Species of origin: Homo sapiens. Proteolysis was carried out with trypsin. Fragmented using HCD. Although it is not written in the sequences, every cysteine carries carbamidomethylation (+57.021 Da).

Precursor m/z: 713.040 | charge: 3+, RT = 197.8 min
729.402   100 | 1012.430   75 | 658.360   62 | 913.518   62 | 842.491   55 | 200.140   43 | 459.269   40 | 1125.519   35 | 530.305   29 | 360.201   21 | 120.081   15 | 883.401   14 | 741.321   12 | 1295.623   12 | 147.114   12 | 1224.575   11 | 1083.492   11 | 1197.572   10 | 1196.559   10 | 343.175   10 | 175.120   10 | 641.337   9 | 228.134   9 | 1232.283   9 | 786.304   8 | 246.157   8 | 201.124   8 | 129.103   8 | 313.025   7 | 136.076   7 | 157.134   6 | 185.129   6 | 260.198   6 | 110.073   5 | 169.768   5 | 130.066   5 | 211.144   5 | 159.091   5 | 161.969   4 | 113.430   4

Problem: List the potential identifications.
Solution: PRNEEDAAELVALAQAVNAR - confident, 99%

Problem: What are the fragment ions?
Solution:
m/z 157.134: internal AL-CO
m/z 175.120: y1
m/z 185.129: internal AL
m/z 246.157: y2
m/z 343.175: y3-NH3
m/z 360.201: y3
m/z 459.269: y4
m/z 530.305: y5
m/z 641.337: y6-NH3
m/z 658.360: y6
m/z 729.402: y7
m/z 741.321: b6
m/z 842.491: y8
m/z 883.401: b8
m/z 913.518: y9
m/z 1012.430: b9
m/z 1125.519: b10
m/z 1224.575: b11
m/z 1295.623: b12

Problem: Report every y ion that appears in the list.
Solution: y1, y2, y3, y4, y5, y6, y7, y8 and y9.